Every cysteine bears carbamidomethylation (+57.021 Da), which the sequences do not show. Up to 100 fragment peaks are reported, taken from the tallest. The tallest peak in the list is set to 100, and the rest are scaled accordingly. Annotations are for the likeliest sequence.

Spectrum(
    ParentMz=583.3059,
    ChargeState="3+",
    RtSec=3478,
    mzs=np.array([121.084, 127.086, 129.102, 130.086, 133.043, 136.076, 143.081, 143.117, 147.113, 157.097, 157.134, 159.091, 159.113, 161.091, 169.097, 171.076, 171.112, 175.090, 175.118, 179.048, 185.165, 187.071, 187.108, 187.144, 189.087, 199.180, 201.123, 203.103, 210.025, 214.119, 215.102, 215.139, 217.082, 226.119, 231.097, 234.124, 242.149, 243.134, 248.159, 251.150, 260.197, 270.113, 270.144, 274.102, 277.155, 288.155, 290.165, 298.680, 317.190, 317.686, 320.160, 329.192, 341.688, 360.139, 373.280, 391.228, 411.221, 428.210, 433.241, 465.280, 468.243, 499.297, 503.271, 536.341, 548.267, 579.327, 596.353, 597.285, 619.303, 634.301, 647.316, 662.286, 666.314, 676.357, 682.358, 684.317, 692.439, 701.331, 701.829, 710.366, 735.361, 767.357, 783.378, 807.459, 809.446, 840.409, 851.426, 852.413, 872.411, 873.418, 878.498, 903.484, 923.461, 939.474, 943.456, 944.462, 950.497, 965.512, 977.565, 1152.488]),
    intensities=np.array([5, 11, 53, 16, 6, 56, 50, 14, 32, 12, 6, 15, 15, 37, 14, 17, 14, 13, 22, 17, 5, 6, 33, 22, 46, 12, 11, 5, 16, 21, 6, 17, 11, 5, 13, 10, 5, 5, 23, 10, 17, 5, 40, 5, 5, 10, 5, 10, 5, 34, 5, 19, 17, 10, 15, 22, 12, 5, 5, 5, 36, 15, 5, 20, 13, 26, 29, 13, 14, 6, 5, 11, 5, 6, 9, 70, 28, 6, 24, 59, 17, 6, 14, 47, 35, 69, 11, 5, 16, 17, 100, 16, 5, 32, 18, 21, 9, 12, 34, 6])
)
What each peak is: y(6) 684.317, y(8) 840.409, b(6) 710.366, Imm-Y 136.076, y(1)-H2O 129.102, y(4) 468.243, b(7) 809.446, y(1) 147.113, y(9) 939.474, b(5) 579.327, y(13)-H2O^2 701.829, y(2) 248.159, a(2) 187.144, b(2) 215.139, y(1)-NH3 130.086, y(7) 783.378, y(5) 597.285, b(9) 965.512, y(3) 411.221, int SEG 274.102, y(6)-H2O 666.314, b(5)^2 290.165, b(4) 465.280
Possible sequences:
#1 TLIHNMVVGVSEGYTK 99%
Formula: C77H126N20O24S
Precursor mass error: -0.9 ppm
Explained intensity: 35%
Bond coverage: 13 of 15
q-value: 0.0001
Measured neutral mass: 1746.896 Da
Order not shown by the fragments: T1-L2, I3-H4

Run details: Proteins were proteolysed with trypsin. Instrument used: Q Exactive HF.